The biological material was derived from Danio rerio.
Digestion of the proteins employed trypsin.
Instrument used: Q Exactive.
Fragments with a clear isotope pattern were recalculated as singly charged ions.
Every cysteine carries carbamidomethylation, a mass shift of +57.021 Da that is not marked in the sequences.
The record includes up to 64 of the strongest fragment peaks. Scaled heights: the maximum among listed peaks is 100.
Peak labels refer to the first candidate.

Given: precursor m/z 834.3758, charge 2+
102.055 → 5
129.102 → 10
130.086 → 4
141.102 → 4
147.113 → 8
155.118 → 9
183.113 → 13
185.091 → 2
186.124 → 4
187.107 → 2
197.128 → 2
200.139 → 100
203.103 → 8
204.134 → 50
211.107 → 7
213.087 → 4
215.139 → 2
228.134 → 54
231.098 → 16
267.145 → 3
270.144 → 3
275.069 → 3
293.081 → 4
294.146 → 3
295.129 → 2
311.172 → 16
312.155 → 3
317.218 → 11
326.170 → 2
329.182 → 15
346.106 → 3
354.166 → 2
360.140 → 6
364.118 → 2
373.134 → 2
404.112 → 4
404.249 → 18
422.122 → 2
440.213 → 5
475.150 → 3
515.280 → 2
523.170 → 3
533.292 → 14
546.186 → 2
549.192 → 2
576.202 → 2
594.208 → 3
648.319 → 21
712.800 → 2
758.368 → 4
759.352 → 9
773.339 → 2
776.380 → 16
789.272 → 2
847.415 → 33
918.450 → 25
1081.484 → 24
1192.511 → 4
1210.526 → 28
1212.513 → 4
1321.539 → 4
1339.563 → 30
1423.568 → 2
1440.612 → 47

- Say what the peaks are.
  {"147.113": "y1", "204.134": "y2", "317.218": "y3", "404.249": "y4", "533.292": "y5", "648.319": "y6", "776.380": "y7", "847.415": "y8", "918.450": "y9", "1081.484": "y10", "1210.526": "y11", "1339.563": "y12", "1440.612": "y13", "228.134": "b2", "329.182": "b3", "129.102": "y1-18", "130.086": "y1-17", "186.124": "y2-18", "187.107": "y2-17", "515.280": "y5-18", "758.368": "y7-18", "759.352": "y7-17", "1192.511": "y11-18", "211.107": "b2-17", "311.172": "b3-18", "312.155": "b3-17", "440.213": "b4-18", "200.139": "a2", "197.128": "int LT-18", "203.103": "int TE-28", "213.087": "int TE-18", "215.139": "int LT", "231.098": "int TE", "275.069": "int EM[Dioxidation]-18", "293.081": "int EM[Dioxidation]", "346.106": "int EM[Dioxidation]A-18", "360.140": "int TEE", "364.118": "int EM[Dioxidation]A", "373.134": "int QDE", "404.112": "int EEM[Dioxidation]-18", "422.122": "int EEM[Dioxidation]", "523.170": "int TEEM[Dioxidation]", "102.055": "E immonium"}

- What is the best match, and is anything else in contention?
  NLTEEM[Dioxidation]AAQDESIGK (prob. 90%)

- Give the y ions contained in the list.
  y1, y2, y3, y4, y5, y6, y7, y8, y9, y10, y11, y12 and y13.